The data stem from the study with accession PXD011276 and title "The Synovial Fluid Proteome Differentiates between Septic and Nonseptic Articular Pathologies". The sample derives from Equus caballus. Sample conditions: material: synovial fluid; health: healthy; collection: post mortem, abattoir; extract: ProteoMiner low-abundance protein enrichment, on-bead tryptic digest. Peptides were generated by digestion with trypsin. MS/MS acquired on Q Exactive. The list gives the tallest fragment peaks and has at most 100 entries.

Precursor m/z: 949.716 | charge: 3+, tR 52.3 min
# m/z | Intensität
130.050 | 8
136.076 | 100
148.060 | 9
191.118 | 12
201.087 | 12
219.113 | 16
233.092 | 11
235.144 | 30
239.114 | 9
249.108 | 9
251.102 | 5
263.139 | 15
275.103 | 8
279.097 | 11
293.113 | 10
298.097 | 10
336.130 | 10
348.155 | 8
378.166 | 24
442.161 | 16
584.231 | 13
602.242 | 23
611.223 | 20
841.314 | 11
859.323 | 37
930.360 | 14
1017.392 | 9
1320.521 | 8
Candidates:
* VYDYYETDEAAFAEYSAPC[+57.0215]HTDTE (confidence 90%)
Elemental formula: C125H167N27O48S | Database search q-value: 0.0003 | Source protein: Alpha-2-macroglobulin (A2M, F6QAD8) | Residues: 1444-1467 | Organism: Equus caballus | Order taken from the database: V1-Y2, Y4-A11, F12-Y15, P18-C19, H20-D22
Fragment ions:
136.076  imm Y
859.323  y7
235.144  a2
378.166  b3
602.242  y5
611.223  internal PC[+57.0215]HTD
219.113  internal AF
442.161  internal YDY
263.139  b2
930.360  y8
584.231  y5-H2O
191.118  internal AF-CO
201.087  internal EA
841.314  y7-H2O
233.092  internal YS-H2O
279.097  internal YD
298.097  internal C[+57.0215]H
293.113  internal YE
1017.392  y9
148.060  y1
249.108  y2
239.114  internal HT
348.155  internal FAE
130.050  y1-H2O
275.103  internal YE-H2O
1320.521  b11
251.102  internal YS